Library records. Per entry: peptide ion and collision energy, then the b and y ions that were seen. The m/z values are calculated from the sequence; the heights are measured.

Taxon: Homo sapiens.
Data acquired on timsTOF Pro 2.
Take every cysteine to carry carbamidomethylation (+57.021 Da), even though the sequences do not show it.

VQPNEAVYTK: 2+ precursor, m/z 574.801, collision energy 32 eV
BEGIN PEAKS
(921.468, 10000) "y8"
(411.224, 881) "y3"
(581.329, 681) "y5"
(228.134, 612) "b2"
(824.415, 587) "y7"
(510.292, 566) "y4"
(710.372, 494) "y6"
(738.378, 247) "b7"
(639.310, 231) "b6"
(248.160, 206) "y2"
(901.441, 192) "b8"
(568.273, 166) "b5"
(1049.526, 55) "y9"
END PEAKS

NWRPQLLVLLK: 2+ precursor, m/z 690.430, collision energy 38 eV
BEGIN PEAKS
(682.342, 10000) "b5"
(1079.730, 7520) "y9"
(1120.663, 7119) "b9"
(908.510, 7041) "b7"
(795.426, 6079) "b6"
(1007.578, 5762) "b8"
(923.629, 4561) "y8"
END PEAKS

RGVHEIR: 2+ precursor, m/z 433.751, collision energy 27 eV
BEGIN PEAKS
(554.305, 10000) "y4"
(653.373, 3977) "y5"
(417.246, 3916) "y3"
(288.203, 3494) "y2"
(579.300, 2710) "b5"
END PEAKS

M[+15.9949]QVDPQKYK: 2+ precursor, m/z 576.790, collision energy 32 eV
BEGIN PEAKS
(663.382, 10000) "y5"
(490.197, 5874) "b4"
(566.330, 5425) "y4"
(877.478, 5112) "y7"
(276.101, 3140) "b2"
(843.403, 3049) "b7"
(375.170, 3005) "b3"
(1005.536, 2825) "y8"
(778.409, 2152) "y6"
(310.176, 1479) "y2"
END PEAKS

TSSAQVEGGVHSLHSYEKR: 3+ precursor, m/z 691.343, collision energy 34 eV
BEGIN PEAKS
(749.873, 10000) "y13^2"
(685.352, 7002) "y12^2"
(863.437, 6455) "y15^2"
(799.408, 6118) "y14^2"
(819.411, 5483) "y6"
(595.320, 4683) "y4"
(985.988, 4641) "y18^2"
(942.472, 4600) "y17^2"
(932.495, 4387) "y7"
(898.956, 4177) "y16^2"
(574.283, 3672) "b6"
(1019.527, 3628) "y8"
(347.156, 3459) "b4"
(682.352, 3291) "y5"
(1312.676, 2489) "y11"
(628.331, 2236) "y10^2"
(1053.496, 1224) "b11"
END PEAKS

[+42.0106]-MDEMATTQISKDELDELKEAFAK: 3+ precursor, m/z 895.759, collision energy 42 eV
BEGIN PEAKS
(418.128, 10000) "b3"
(811.917, 9146) "y14^2"
(289.085, 8750) "b2"
(549.168, 8691) "b4"
(868.459, 8408) "y15^2"
(1125.511, 8237) "b19^2"
(1069.055, 7671) "y19^2"
(1060.990, 7559) "b18^2"
(806.477, 7329) "y7"
(875.879, 7046) "b15^2"
(1033.536, 6987) "y18^2"
(983.012, 6250) "y17^2"
(1063.443, 6191) "b9"
(818.366, 5566) "b14^2"
(932.489, 5283) "y16^2"
(1050.547, 5283) "y9"
(1199.096, 4260) "y21^2"
(582.319, 3865) "y10^2"
(1134.575, 3523) "y20^2"
(620.205, 1421) "b5"
END PEAKS

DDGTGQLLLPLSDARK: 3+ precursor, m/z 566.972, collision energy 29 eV
BEGIN PEAKS
(231.061, 10000) "b2"
(393.727, 9627) "y7^2"
(506.811, 8514) "y9^2"
(786.447, 7629) "y7"
(655.893, 6934) "y12^2"
(706.417, 6561) "y13^2"
(734.928, 5395) "y14^2"
(576.310, 5117) "y5"
(899.531, 4605) "y8"
(913.463, 4232) "b9"
(687.294, 2326) "b7"
END PEAKS

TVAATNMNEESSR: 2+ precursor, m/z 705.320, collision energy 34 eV
BEGIN PEAKS
(721.311, 10000) "y6"
(444.245, 9062) "b5"
(852.352, 7686) "y7"
(932.414, 7563) "b9"
(1138.479, 7061) "y10"
(343.198, 6875) "b4"
(966.395, 5498) "y8"
(349.183, 5312) "y3"
(689.329, 5249) "b7"
(1067.442, 5127) "y9"
(1209.516, 4563) "y11"
(272.160, 2812) "b3"
END PEAKS

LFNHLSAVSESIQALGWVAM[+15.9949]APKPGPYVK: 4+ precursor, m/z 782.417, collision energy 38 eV
BEGIN PEAKS
(758.903, 10000) "y14^2"
(637.352, 7798) "y12^2"
(587.818, 6611) "y11^2"
(730.392, 6152) "y13^2"
(815.445, 6152) "y15^2"
(914.993, 5132) "y17^2"
(549.783, 5034) "b10^2"
(485.261, 4670) "b9^2"
(625.346, 4343) "b5"
(712.378, 4277) "b6"
(593.299, 4211) "b11^2"
(1098.558, 4014) "b10"
(850.963, 3882) "y16^2"
(971.535, 3816) "y18^2"
(882.483, 3684) "b8"
(1103.592, 3486) "y10"
(783.415, 3420) "b7"
(749.388, 3223) "b14^2"
(1516.798, 3191) "y14"
(1298.674, 2961) "b12"
(1185.590, 2566) "b11"
(788.466, 2500) "y7"
(1497.770, 2236) "b14"
(969.515, 1908) "b9"
(885.519, 1809) "y8"
(660.372, 1217) "y6"
(1015.051, 954) "y19^2"
(956.556, 888) "y9"
END PEAKS

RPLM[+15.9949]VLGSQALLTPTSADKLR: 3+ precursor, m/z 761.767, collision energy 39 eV
BEGIN PEAKS
(591.837, 10000) "b11^2"
(444.251, 7510) "y8^2"
(535.295, 7397) "b10^2"
(887.495, 6904) "y8"
(988.542, 6416) "y9"
(613.349, 6113) "b5"
(499.776, 5586) "b9^2"
(602.362, 5059) "y5"
(551.317, 4756) "y10^2"
(1101.626, 4680) "y10"
(648.379, 4453) "b12^2"
(1182.666, 3850) "b11"
(494.775, 3584) "y9^2"
(1214.710, 3359) "y11"
(689.394, 3169) "y6"
(1285.747, 2944) "y12"
(1069.582, 2605) "b10"
(870.487, 2151) "b8"
(726.433, 2113) "b6"
(1396.798, 2000) "b13"
END PEAKS

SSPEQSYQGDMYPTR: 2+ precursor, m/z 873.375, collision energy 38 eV
BEGIN PEAKS
(907.379, 10000) "b8"
(782.350, 7085) "y6"
(1373.531, 6001) "b12"
(967.430, 5581) "y8"
(1217.526, 5581) "y10"
(779.321, 5249) "b7"
(839.372, 3750) "y7"
END PEAKS